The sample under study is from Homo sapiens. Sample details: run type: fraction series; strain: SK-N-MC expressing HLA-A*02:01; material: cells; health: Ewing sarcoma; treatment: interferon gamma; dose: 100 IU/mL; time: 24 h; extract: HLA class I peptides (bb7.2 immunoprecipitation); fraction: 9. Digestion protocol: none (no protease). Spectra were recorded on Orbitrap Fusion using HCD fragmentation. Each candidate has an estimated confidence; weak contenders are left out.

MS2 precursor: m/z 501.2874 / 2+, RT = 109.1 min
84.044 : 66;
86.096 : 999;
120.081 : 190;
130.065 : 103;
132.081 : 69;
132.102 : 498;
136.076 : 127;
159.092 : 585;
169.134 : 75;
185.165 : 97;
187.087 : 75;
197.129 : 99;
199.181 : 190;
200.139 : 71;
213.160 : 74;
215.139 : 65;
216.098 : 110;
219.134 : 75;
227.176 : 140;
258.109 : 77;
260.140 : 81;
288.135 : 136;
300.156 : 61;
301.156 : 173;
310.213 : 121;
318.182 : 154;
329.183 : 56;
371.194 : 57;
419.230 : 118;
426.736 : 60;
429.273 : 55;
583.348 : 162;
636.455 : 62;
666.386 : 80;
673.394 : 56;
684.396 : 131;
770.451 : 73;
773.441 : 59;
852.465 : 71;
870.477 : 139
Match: LLADAVTWL (confidence 0.98)
Modifications: none
Molecular formula: C48H76N10O13
Theoretical neutral mass: 1000.5593 Da
Mass error: +0.9 ppm
Bond coverage: 4 of 8
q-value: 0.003
Protein match: Exportin-5 (XPO5, Q9HAV4)
Protein positions: 1064-1072
Taxon: Homo sapiens
Precursor neutral mass: 1000.560 Da
Order not shown by the fragments: A3-V6
Explained peaks: [(132.102, "y1"), (318.182, "y2"), (419.230, "y3"), (227.176, "b2"), (583.348, "b6"), (684.396, "b7"), (870.477, "b8"), (666.386, "b7-H2O"), (852.465, "b8-H2O"), (199.181, "a2"), (258.109, "internal-ADA"), (260.140, "internal-TW-CO"), (288.135, "internal-TW"), (300.156, "internal-LAD"), (371.194, "internal-LADA"), (86.096, "L/I immonium"), (159.092, "W immonium")]